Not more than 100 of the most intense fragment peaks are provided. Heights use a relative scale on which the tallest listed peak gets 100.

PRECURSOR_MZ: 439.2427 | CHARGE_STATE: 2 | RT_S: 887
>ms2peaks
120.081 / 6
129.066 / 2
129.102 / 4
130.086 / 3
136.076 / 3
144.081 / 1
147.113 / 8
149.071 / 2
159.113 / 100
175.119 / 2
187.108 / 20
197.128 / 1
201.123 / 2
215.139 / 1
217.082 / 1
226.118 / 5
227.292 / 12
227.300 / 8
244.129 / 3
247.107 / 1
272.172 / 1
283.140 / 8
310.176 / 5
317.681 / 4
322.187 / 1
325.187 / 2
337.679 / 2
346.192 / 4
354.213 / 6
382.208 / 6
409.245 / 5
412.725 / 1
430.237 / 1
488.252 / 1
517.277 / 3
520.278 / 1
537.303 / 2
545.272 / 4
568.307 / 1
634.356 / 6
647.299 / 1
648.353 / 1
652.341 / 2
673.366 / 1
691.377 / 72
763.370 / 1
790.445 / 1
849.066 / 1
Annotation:
y1	147.11
y2	310.18
y3	409.25
y4	537.30
y5	634.36
y5^2+	317.68
y6	691.38
y6^2+	346.19
y7	790.45
b2	187.11
b3	244.13
b6	568.31
y1-H2O	129.10
y1-NH3	130.09
y4-NH3	520.28
y6-NH3^2+	337.68
b3-H2O	226.12
a2	159.11
precursor-H2O^2+	430.24
int(GPQ)	283.14
int(PQV)	325.19
int(VGPQ)	382.21
int(PQVY)	488.25
Imm-Y	136.08
Peptide call: SVGPQVYK (99%)
PTMs: none | Molecular formula: C40H64N10O12 | Calculated monoisotopic mass: 876.4705 Da | Precursor mass error: +0.4 ppm | Intensity explained: 81% | Cleavages seen: 7 of 7 | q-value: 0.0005 | From protein: Delta-sarcoglycan (SGCD, Q92629) | Measured neutral mass: 876.471 Da | Residues whose order the peaks leave open: none

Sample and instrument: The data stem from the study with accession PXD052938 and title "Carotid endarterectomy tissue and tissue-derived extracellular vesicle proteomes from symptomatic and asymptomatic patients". The sample was prepared from Homo sapiens. Protease: trypsin. Instrument and fragmentation method: Orbitrap Exploris 480, HCD.